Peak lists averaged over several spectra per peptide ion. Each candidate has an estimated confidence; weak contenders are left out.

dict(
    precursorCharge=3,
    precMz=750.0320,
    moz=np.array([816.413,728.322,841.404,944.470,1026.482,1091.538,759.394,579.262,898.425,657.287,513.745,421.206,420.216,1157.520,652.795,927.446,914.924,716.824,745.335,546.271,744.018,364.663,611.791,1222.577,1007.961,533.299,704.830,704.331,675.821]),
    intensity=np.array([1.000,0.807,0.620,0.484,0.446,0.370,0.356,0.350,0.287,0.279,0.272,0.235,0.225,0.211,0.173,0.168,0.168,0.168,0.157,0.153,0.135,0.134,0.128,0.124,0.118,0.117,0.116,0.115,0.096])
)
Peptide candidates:
  RGSSGPDAIGQMFQGPELWSK (confidence 0.99)
Calculated monoisotopic mass: 2247.0743 Da; Bonds covered: 12 of 20; Stretches of unproven order: R1-D7, P16-E17, S20-K21
Explained peaks:
y7 816.41
b8 728.32
b9 841.40
y8 944.47
b11 1026.48
y9 1091.54
y6 759.39
b12++ 579.26
b10 898.43
b7 657.29
b11++ 513.75
b9++ 421.21
y3 420.22
b12 1157.52
b13++ 652.80
y8-NH3 927.45
b18++ 914.92
b14++ 716.82
b15++ 745.34
y9++ 546.27
p-H2O+++ 744.02
b8++ 364.66
y10++ 611.79
y10 1222.58
b19++ 1007.96
y4 533.30
y12++ isotope 704.83
y12++ 704.33
y11++ 675.82

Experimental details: Sample origin: Zea mays. Fragmentation used: CID.